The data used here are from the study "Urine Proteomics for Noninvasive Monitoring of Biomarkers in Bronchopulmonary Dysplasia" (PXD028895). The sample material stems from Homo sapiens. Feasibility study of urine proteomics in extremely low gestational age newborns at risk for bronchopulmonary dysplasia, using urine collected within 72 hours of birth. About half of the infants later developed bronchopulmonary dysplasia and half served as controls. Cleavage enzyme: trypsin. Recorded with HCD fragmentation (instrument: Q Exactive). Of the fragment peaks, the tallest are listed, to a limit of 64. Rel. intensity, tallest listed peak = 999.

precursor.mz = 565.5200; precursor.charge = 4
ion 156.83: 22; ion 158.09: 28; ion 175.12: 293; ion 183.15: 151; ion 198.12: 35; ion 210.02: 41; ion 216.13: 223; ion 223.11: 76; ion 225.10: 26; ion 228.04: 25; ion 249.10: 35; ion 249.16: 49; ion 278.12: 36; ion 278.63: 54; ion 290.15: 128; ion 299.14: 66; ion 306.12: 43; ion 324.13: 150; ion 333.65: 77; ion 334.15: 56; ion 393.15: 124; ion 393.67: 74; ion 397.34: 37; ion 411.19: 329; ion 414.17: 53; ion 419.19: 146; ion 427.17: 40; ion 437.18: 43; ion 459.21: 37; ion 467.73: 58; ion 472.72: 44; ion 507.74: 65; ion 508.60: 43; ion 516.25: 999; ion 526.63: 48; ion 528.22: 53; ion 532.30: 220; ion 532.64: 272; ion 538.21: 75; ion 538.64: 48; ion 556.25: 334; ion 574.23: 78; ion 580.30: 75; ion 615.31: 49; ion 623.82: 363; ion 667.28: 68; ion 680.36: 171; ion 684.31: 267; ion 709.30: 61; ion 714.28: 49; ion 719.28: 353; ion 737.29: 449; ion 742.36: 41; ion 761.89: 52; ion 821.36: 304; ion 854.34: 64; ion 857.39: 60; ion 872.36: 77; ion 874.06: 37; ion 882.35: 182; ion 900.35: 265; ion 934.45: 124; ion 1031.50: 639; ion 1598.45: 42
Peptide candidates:
  EGHSYYYISKPIHQHEDR - 99%
PTMs: none
Chemical formula: C101H143N29O31
Share of listed intensity explained: 79%
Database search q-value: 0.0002
Source protein: Ephrin-A1 (EFNA1, P20827)
Measured neutral mass: 2258.051 Da
Residues whose order the peaks leave open: E1-H3, S4-Y5
Marked peaks:
| m/z | ion |
|---|---|
| 158.09 | y1-NH3 |
| 175.12 | y1 |
| 198.12 | internal SK-H2O |
| 216.13 | internal SK |
| 225.10 | internal HS |
| 278.63 | y4^2 |
| 290.15 | y2 |
| 306.12 | b3-H2O |
| 324.13 | b3 |
| 333.65 | y5-H2O^2 |
| 334.15 | y5-NH3^2 |
| 393.15 | b4-H2O |
| 411.19 | y6^2 |
| 414.17 | internal SYY |
| 419.19 | y3 |
| 459.21 | y7-NH3^2 |
| 467.73 | y7^2 |
| 507.74 | y8-NH3^2 |
| 516.25 | y8^2 |
| 556.25 | y4 |
| 574.23 | b5 |
| 580.30 | y9^2 |
| 615.31 | y10-NH3^2 |
| 623.82 | y10^2 |
| 667.28 | y5-NH3 |
| 680.36 | y11^2 |
| 684.31 | y5 |
| 719.28 | b6-H2O |
| 737.29 | b6 |
| 742.36 | internal PIHQHE |
| 761.89 | y12^2 |
| 821.36 | y6 |
| 872.36 | a7 |
| 882.35 | b7-H2O |
| 900.35 | b7 |
| 934.45 | y7 |
| 1031.50 | y8 |